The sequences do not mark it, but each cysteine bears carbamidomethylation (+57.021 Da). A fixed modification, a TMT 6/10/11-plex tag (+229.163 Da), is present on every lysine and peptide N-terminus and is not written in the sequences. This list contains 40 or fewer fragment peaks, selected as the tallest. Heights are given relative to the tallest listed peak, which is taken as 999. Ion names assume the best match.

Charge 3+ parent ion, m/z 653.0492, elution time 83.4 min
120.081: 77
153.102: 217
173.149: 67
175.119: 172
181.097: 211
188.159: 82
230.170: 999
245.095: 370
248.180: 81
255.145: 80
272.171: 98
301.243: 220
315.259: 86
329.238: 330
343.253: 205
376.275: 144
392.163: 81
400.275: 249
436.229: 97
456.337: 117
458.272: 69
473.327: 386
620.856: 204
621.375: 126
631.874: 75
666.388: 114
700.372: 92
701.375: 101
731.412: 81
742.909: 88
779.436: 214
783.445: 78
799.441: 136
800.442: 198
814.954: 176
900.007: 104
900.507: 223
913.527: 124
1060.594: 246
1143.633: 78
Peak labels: 230.17: whole tag, 301.24: a1, 329.24: b1, 376.28: y1, 400.28: b2, 473.33: y2, 666.39: y7(2+), 731.41: y4, 742.91: b9(2+), 779.44: y9(2+), 814.95: y10(2+)
Plausible peptides:
1. VAPEGWKEEPK 99%
Molecular formula: C82[13C]12H148N17[15N]3O24; Calculated mass: 1956.1289 Da; Precursor error: -1.6 ppm; Bonds covered: 6 of 10; Protein: Tyrosine-protein phosphatase non-receptor type 13 (Ptpn13, Q64512); Residues: 628-638; Measured neutral mass: 1956.126 Da

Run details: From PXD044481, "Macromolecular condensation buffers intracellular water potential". Organism of origin: Mus musculus. Sample details: material: primary lung fibroblasts; tmt channels: control, hypoosmotic, hyperosmotic, low temperature, high temperature (duplicates) mixed in one run. For digestion, trypsin was used. Peptides were fragmented with HCD and the spectra were recorded on Q Exactive.